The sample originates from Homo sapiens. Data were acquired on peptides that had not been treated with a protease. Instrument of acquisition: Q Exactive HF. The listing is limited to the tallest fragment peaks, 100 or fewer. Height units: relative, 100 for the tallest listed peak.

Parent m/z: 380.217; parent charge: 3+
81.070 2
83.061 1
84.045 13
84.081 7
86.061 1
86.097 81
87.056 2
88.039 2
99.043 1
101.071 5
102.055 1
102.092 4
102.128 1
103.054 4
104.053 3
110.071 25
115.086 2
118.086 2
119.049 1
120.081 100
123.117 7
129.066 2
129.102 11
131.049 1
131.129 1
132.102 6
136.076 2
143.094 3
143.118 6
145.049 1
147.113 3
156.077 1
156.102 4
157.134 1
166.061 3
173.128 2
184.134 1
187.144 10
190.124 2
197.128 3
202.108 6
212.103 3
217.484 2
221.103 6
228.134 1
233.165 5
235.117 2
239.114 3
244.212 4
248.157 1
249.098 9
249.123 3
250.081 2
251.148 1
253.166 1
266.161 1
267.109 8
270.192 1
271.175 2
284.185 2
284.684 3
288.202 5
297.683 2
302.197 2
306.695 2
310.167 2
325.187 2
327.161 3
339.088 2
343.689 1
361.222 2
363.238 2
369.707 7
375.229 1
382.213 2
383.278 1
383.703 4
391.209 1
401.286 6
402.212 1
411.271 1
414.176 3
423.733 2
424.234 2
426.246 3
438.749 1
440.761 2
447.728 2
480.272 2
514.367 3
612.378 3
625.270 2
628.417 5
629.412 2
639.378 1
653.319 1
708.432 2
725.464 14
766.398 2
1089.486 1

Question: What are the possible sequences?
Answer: FEHPNIIRL (99%)

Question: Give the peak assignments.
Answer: 120.081 = Imm-F, 86.097 = Imm-L/I, 110.071 = Imm-H, 725.464 = y6, 84.045 = Imm-E-H2O, 249.098 = internal-EH-H2O, 267.109 = internal-EH, 132.102 = y1, 401.286 = y3, 628.417 = y5, 288.202 = y2, 212.103 = internal-PN, 514.367 = y4, 239.114 = internal-EH-CO, 414.176 = b3, 249.123 = a2, 271.175 = y2-NH3, 235.117 = internal-HP, 87.056 = Imm-N, 708.432 = y6-NH3, 363.238 = y6 2+, 625.270 = b5, 325.187 = internal-PNI, 270.192 = y2-H2O, 102.055 = Imm-E, 228.134 = internal-NI, 383.278 = y3-H2O

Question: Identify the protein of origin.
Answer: Ephrin type-B receptor 4 (EPHB4, P54760), residues 671 to 679.

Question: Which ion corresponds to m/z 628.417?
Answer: The peak at m/z 628.417 belongs to y5, i.e. the last 5 residues (NIIRL), charge 1+.

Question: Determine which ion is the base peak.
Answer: At m/z 120.081 the ion is Imm-F, which denotes the immonium ion of phenylalanine.